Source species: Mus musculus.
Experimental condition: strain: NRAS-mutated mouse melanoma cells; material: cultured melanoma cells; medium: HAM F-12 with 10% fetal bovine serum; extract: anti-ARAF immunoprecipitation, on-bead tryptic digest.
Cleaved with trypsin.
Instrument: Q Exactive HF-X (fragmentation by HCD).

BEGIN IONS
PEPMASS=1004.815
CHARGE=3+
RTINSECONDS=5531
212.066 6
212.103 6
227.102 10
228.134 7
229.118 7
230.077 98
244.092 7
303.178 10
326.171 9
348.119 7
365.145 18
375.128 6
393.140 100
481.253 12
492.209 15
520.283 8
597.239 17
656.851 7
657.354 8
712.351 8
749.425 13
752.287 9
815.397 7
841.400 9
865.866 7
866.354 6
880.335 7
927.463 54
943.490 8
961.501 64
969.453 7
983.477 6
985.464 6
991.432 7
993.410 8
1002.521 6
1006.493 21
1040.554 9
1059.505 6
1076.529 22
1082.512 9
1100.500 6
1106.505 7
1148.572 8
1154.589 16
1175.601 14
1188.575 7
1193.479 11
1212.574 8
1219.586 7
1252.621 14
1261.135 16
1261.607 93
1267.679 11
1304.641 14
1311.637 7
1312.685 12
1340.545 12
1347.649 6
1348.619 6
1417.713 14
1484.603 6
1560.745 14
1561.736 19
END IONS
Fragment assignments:
| m/z | ion |
|---|---|
| 212.066 | b2-H2O |
| 227.102 | internal-PE |
| 229.118 | internal-EV |
| 230.077 | b2 |
| 326.171 | internal-VPE |
| 365.145 | a3 |
| 375.128 | b3-H2O |
| 393.140 | b3 |
| 481.253 | y8++ |
| 492.209 | b4 |
| 520.283 | y4 |
| 749.425 | y6 |
| 943.490 | y8-H2O |
| 961.501 | y8 |
| 1059.505 | y9-NH3 |
| 1076.529 | y9 |
| 1175.601 | y10 |
| 1212.574 | y21++ |
| 1252.621 | y22-NH3++ |
| 1261.135 | y22++ |
| 1304.641 | y11 |
| 1417.713 | y12 |
Match: DNYVPEVSALDQEIIEVDPDTKEMLK and a sodium ion in place of a proton (+21.982 Da), position not fixed by the fragments
Confidence in the match: tentative
Precursor neutral mass: 3011.423 Da